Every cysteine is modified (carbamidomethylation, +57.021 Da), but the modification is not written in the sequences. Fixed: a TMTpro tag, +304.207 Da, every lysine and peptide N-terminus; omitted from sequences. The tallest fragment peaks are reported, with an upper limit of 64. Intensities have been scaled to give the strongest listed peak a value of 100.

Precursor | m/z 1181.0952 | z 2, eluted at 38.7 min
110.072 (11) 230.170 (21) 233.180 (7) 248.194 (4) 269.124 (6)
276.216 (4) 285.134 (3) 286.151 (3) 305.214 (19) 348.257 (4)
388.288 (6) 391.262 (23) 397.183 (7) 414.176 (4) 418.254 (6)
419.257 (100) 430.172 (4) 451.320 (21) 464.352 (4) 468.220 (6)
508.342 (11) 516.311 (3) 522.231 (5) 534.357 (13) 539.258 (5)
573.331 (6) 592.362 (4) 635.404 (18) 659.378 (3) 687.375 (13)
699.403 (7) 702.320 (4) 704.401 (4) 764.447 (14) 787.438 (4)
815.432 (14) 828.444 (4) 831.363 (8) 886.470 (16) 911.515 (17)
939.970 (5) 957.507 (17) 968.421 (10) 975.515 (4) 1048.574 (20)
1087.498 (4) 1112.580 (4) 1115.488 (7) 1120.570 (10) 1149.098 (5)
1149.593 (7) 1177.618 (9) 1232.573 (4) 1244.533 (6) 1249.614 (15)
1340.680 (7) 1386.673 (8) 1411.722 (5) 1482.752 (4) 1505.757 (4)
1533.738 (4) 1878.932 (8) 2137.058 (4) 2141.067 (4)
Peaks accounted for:
y(1): 451.320
y(3): 699.403
y(4): 828.444
y(5): 975.515
y(6): 1112.580
b(1): 419.257
b(2): 516.311
b(3): 573.331
b(4): 687.375
b(5): 815.432
b(6): 886.470
b(7): 957.507
b(8): 1120.570
b(9): 1249.614
b(10): 1386.673
b(11): 1533.738
y(2)-CH4SO: 534.357
y(3)-CH4SO: 635.404
y(4)-CH4SO: 764.447
y(5)-CH4SO: 911.515
y(6)-CH4SO: 1048.574
y(7)-CH4SO: 1177.618
y(8)-CH4SO: 1340.680
y(9)-CH4SO: 1411.722
y(10)-CH4SO: 1482.752
y(14)-CH4SO: 1878.932
a(1): 391.262
a(4): 659.378
a(5): 787.438
precursor-CH4SO(2+): 1149.098
PGN internal: 269.124
HF internal: 285.134
PGNQ internal: 397.183
EHF internal: 414.176
YEH internal: 430.172
PGNQA internal: 468.220
PGNQAA internal: 539.258
immonium H: 110.072
tag ion: 305.214
precursor-CH4SO(2+) 13C: 1149.593
Possible identities:
1) NPGNQAAYEHFETM(ox)K: almost certain
Monoisotopic mass: 2360.1716 Da
Bonds covered: 13 of 14
Source protein: Vinculin (VCL, P18206)
Neutral mass: 2360.176 Da
Order taken from the database: T13-M14

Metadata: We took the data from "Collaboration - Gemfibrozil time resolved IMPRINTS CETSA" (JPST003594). This one is from Homo sapiens. Sample conditions: strain: PC3; fraction: 8. Digestion protease: trypsin. These are HCD spectra acquired on Q Exactive.